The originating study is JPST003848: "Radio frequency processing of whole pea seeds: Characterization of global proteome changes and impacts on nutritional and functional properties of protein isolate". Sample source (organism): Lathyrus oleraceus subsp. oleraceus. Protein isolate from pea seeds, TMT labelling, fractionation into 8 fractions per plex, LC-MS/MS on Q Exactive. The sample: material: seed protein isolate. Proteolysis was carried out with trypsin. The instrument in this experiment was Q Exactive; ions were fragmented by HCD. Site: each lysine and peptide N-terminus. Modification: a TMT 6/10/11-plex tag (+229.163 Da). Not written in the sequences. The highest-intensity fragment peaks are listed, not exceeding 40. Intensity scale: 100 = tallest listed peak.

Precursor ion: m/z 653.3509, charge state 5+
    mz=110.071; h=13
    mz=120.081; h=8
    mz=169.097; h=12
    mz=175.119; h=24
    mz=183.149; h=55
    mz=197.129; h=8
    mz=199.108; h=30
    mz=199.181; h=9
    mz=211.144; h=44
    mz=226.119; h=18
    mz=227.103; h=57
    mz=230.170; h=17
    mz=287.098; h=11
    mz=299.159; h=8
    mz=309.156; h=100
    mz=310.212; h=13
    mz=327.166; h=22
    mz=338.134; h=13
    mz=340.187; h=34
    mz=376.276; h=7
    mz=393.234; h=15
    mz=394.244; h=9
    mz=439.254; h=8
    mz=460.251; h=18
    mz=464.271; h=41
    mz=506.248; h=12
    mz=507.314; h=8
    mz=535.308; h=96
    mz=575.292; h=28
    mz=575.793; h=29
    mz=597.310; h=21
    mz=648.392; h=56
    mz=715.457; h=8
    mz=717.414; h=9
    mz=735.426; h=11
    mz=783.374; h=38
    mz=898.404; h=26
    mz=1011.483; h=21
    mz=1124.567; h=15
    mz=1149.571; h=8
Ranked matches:
* YAAISQDNGLVPIVEPEILLDGEHGIDR (confidence 0.90)
PTMs: only the fixed ones | Formula: C142[13C]4H233N36[15N]O47 | Theoretical neutral mass: 3261.7084 Da | Mass error: +3.0 ppm | Explained intensity: 73% | Observed mass: 3261.718 Da | Order not fixed by the main ion series: Q6-G9, L10-I18, G22-E23, G25-D27
Identified fragments: immonium H (110.071); y1 (175.119); PI-28 internal (183.149); VP internal (197.129); EP-28 internal (199.108); PI internal (211.144); EP internal (227.103); whole tag (230.170); DNG internal (287.098); y5^2 (299.159); LVP internal (310.212); PEI internal (340.187); b1 (393.234); PIVE internal (439.254); y4 (460.251); b2 (464.271); y9^2 (506.248); a3 (507.314); b3 (535.308); y5 (597.310); b4 (648.392); b5-18 (717.414); b5 (735.426); y7 (783.374); y8 (898.404); y9 (1011.483); y10 (1124.567); b9 (1149.571)